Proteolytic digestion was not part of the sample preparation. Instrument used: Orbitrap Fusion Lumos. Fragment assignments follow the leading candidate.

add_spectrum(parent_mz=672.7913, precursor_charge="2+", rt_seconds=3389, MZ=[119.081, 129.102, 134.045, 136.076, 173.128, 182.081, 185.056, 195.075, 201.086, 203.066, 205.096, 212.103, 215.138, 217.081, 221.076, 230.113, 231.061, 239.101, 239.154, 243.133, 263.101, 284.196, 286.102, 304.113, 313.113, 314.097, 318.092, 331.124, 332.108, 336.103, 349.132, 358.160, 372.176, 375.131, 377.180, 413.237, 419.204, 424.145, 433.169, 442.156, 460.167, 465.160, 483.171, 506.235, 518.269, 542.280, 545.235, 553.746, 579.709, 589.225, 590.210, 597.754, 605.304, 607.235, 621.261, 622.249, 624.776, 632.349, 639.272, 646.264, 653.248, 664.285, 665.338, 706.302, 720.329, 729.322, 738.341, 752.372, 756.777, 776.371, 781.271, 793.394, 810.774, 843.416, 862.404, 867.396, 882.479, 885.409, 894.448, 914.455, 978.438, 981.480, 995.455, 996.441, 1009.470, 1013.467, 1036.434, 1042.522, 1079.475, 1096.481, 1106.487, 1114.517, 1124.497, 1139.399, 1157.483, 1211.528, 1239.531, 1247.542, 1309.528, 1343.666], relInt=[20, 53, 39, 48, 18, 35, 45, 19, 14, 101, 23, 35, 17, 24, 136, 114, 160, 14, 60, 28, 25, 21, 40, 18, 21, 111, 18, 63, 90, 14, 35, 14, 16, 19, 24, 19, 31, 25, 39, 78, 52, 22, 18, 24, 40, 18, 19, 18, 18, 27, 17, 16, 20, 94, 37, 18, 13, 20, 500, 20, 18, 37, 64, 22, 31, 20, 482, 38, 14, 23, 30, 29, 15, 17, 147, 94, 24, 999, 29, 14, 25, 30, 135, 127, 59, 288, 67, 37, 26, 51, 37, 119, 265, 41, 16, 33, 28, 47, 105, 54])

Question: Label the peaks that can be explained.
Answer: y1 at 134.045, y2 at 221.076, y3 at 336.103, y4 at 483.171, y5 at 639.272, y6 at 738.341, y7 at 885.409, y8 at 1013.467, y9 at 1114.517, b2 at 231.061, b3 at 332.108, b4 at 460.167, b5 at 607.235, b6 at 706.302, b7 at 862.404, b8 at 1009.470, b9 at 1124.497, b10 at 1211.528, y3-H2O at 318.092, y4-H2O at 465.160, y5-H2O at 621.261, y5-NH3 at 622.249, y6-H2O at 720.329, y7-H2O at 867.396, y8-H2O at 995.455, y8-NH3 at 996.441, b3-H2O at 314.097, b4-H2O at 442.156, b5-H2O at 589.225, b5-NH3 at 590.210, b9-H2O at 1106.487, b9-H2O 2+ at 553.746, b10-NH3 2+ at 597.754, a2 at 203.066, a3 at 304.113, a8 at 981.480, int. TQ-H2O at 212.103, int. DT at 217.081, int. TQ at 230.113, int. FD at 263.101, int. TQF at 377.180, int. RFD at 419.204, int. RFDS at 506.235, int. VRFD at 518.269

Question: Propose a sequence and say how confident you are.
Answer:
1) DDTQFVRFDSD, probability 99%